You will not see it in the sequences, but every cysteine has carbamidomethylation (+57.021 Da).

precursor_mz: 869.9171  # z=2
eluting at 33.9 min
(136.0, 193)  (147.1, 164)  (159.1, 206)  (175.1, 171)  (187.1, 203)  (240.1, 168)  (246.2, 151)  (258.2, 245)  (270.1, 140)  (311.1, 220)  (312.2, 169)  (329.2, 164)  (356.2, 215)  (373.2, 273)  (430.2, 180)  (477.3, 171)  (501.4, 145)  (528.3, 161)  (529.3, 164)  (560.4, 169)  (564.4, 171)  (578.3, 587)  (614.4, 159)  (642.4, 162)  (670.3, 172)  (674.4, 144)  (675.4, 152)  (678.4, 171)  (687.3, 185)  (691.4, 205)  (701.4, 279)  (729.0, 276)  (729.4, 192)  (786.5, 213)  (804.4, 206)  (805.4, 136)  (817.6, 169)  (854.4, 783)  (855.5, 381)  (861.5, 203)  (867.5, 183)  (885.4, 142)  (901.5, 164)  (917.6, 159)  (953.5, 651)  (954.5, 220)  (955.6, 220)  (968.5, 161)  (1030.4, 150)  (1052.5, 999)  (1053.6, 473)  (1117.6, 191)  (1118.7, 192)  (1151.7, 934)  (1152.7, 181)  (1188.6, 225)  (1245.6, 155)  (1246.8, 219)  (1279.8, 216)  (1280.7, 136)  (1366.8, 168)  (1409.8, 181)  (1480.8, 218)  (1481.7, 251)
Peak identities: 175.1 = y1 +R, 578.3 = y5, 691.4 = y6 +I, 854.4 = y7 +Y, 953.5 = y8 +V, 477.3 = y8^2, 1052.5 = y9 +V, 1151.7 = y10 +V, 1279.8 = y11 +Q, 1366.8 = y12 +S, 1481.7 = y13 +D, 258.2 = b2 +WA, 373.2 = b3 +D, 687.3 = b6 +SQV, 786.5 = b7 +V, 885.4 = b8 +V, 674.4 = y6-17, 240.1 = b2-18, 670.3 = b6-17, 867.5 = b8-18, 560.4 = a5 or y5-18, 136.0 = Imm-Y, 855.5 = y7 13C, 954.5 = y8 13C, 1053.6 = y9 13C, 1152.7 = y10 13C, 1280.7 = y11 13C
Putative IDs: {"WADSQVVVYIGCGER": "99%"}
Molecular formula: C76H115N21O24S
Intensity explained: 56%
Precursor neutral mass: 1737.820 Da

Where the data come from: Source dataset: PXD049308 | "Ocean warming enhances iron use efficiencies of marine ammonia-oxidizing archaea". In terms of species, the sample is from Nitrosopumilus maritimus SCM1. Conditions of this sample: strain: SCM1; material: whole cells; medium: trace metal clean medium with 1 mM ammonia. The protein sample was treated with trypsin for digestion. Instrument: Orbitrap Fusion. Expect fragment mass errors of up to 0.5 m/z.